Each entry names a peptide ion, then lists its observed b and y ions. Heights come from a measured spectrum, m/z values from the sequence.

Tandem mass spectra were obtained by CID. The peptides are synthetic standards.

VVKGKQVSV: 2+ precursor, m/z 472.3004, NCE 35
199.144 11 b2
205.118 11 y2
304.187 1 y3
327.239 2 b3
370.245 5 b7++
373.232 100 y7++
384.261 1 b4
413.761 15 b8++
422.766 35 y8++
432.245 3 y4
512.355 3 b5
560.340 2 y5
617.362 40 y6
640.414 5 b6
739.482 15 b7
745.457 43 y7
826.515 2 b8
844.525 2 y8

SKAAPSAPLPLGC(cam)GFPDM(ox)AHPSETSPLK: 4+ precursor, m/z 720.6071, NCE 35
355.695 2 b8++
358.208 4 b4
412.237 2 b9++
455.261 1 b5
460.764 6 b10++
475.894 3 y13+++
517.306 6 b11++
524.917 1 y14+++
542.293 1 b6
545.816 7 b12++
597.268 14 y16+++
607.298 5 y11++
613.330 11 b7
616.275 8 y17+++
625.832 6 b13++
654.342 5 b14++
664.811 4 y12++
674.372 3 y6
686.320 100 y19+++
707.008 4 b21+++
710.383 2 b8
713.338 26 y13++
756.366 21 y21+++
779.033 1 b23+++
780.045 2 y22+++
786.872 13 y14++
809.056 1 y23+++
812.716 1 b24+++
815.383 36 y15++
823.467 34 b9
833.917 2 b17++
841.407 24 y24+++
858.457 4 y8
874.077 1 b26+++
888.765 3 y26+++
895.398 27 y16++
923.909 48 y17++
980.451 9 y18++
995.516 1 y9
1028.977 26 y19++
1033.604 6 b11
1085.519 1 y20++
1090.625 4 b12

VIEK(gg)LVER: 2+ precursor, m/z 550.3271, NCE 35
175.119 18 y1
213.160 23 b2
304.162 41 y2
342.202 9 b3
379.730 2 y5++
398.750 2 b6++
403.230 43 y3
444.251 56 y6++
463.271 10 b7++
500.793 38 y7++
516.314 38 y4
584.340 21 b4
697.424 25 b5
758.452 37 y5
796.493 32 b6
887.495 100 y6
925.535 28 b7
1000.579 2 y7

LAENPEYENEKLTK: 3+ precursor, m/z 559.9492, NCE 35
185.128 5 b2
314.171 1 b3
428.214 2 b4
512.769 2 y8++
625.817 12 y10++
682.838 11 y11++
747.360 100 y12++
782.878 34 y13++

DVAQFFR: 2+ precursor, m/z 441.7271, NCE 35
175.119 5 y1
215.103 38 b2
286.140 13 b3
299.161 2 y4++
322.187 11 y2
334.679 17 y5++
384.214 4 y6++
414.198 12 b4
469.256 28 y3
561.267 8 b5
597.314 25 y4
668.352 100 y5
708.335 5 b6

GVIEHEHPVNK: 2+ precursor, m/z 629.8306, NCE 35
261.156 25 y2
270.181 3 b3
360.224 7 y3
362.193 2 y6++
399.224 4 b4
430.722 13 y7++
450.222 2 b8++
457.277 100 y4
495.244 11 y8++
499.756 13 b9++
536.283 18 b5
551.786 48 y9++
556.778 52 b10++
594.336 36 y5
601.320 3 y10++
665.325 39 b6
723.378 22 y6
802.384 99 b7
860.437 35 y7
899.437 5 b8
989.480 15 y8
998.505 39 b9
1102.564 2 y9
1112.548 11 b10

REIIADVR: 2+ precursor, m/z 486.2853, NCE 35
175.119 4 y1
256.663 3 b4++
274.187 90 y2
408.235 3 y7++
698.383 100 b6
797.452 1 b7

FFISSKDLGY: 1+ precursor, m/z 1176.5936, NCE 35
408.228 10 b3
495.260 14 b4
582.292 10 b5
595.309 29 y5
682.341 33 y6
710.387 19 b6
769.373 43 y7
825.414 62 b7
882.457 19 y8
938.498 100 b8
995.520 33 b9